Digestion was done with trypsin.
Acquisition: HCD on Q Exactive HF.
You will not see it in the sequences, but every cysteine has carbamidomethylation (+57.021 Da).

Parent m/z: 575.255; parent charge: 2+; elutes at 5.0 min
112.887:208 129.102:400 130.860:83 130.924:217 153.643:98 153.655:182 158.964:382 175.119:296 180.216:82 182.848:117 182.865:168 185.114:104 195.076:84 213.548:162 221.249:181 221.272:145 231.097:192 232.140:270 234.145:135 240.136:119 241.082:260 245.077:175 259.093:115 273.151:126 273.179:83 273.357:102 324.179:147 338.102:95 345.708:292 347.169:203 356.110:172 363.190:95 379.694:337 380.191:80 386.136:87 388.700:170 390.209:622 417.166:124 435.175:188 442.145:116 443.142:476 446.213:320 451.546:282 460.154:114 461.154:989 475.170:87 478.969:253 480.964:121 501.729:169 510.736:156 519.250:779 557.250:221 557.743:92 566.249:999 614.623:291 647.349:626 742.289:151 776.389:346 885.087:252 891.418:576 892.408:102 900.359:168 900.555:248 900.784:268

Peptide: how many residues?
It contains 9 residues.

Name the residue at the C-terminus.
Arginine, i.e. R.

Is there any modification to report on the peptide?
No reportable modification.

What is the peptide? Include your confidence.
EEDEKESQR, 0.99

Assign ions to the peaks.
- 175.119: y1+
- 231.097: a2+
- 241.082: b2-H2O+
- 245.077: ED internal
- 259.093: b2+
- 324.179: y5++
- 356.110: b3-H2O+
- 379.694: y6-H2O++
- 380.191: y6-NH3++
- 388.700: y6++
- 390.209: y3+
- 446.213: y7++
- 501.729: y8-H2O++
- 510.736: y8++
- 519.250: y4+
- 566.249: precursor-H2O++
- 647.349: y5+
- 742.289: b6-H2O+
- 776.389: y6+
- 891.418: y7+

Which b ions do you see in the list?
b2.

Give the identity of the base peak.
m/z 566.249 is assigned as precursor-H2O++, that is, the whole peptide after loss of water.

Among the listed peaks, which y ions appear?
y1, y3, y4, y5, y6, y7 and y8.

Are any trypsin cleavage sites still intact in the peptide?
Missed after K5; count 1.